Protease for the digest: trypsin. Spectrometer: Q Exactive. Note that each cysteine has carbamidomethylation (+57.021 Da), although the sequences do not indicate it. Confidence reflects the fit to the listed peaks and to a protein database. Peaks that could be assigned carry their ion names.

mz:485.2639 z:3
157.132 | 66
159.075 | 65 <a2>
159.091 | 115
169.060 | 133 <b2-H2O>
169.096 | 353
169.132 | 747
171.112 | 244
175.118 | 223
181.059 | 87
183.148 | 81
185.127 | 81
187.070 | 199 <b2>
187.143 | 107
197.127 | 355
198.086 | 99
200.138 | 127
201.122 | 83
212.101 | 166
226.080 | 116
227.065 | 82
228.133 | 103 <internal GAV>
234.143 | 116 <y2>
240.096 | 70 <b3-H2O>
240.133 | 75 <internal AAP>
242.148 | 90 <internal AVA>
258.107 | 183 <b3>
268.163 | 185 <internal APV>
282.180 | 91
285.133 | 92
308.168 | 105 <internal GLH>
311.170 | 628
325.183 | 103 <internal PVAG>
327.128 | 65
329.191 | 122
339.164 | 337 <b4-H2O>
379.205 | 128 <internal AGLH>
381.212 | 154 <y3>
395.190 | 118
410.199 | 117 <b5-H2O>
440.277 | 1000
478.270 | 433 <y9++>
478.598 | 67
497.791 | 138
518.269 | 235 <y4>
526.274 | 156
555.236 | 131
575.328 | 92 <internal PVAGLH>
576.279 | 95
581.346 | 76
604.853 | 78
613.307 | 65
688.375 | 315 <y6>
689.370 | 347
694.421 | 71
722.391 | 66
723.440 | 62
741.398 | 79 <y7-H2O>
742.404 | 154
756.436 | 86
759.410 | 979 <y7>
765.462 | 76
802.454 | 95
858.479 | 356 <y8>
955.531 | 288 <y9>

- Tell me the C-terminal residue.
  K (lysine).

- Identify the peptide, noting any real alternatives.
  EGAVAAPVAGLHFSK (confident, 99%)